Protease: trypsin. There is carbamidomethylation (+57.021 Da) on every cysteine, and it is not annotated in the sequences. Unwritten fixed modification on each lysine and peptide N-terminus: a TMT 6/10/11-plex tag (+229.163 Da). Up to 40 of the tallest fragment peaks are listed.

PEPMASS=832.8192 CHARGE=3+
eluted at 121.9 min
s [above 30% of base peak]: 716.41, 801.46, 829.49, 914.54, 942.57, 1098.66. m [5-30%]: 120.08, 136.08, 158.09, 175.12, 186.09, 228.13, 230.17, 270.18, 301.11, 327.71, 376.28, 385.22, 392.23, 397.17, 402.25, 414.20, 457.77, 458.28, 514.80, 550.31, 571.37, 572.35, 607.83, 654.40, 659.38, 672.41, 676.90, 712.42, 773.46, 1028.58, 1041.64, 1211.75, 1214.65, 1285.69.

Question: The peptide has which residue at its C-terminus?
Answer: Arginine (R).

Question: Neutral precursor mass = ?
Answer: The expression (m/z − 1.00728) × 3 evaluates to 2495.436 Da.

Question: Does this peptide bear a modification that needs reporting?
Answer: Nope.

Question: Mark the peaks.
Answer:
- 801.46: b5
- 716.41: y8
- 1098.66: y12
- 914.54: b6
- 829.49: y9
- 942.57: y10
- 672.41: b4
- 571.37: b3
- 458.28: b2
- 1214.65: b9
- 1285.69: b10
- 175.12: y1
- 659.38: y7
- 228.13: internal-LN
- 186.09: internal-NA
- 1028.58: b7
- 301.11: internal-NAD
- 572.35: y6
- 402.25: y4
- 230.17: cleaved tag
- 654.40: b4-H2O
- 1041.64: y11
- 385.22: y4-NH3
- 270.18: internal-IGV
- 158.09: y1-NH3
- 414.20: internal-LNAD
- 1211.75: y13
- 773.46: a5

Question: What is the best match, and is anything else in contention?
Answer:
#1 LDITELNADAIGVLIGSGIGGLR - confident

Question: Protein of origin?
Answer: 3-oxoacyl-[acyl-carrier-protein] synthase 2 (Synpcc7942_0537, Q31QV0), residues 94 to 116.

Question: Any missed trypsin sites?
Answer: No missed sites.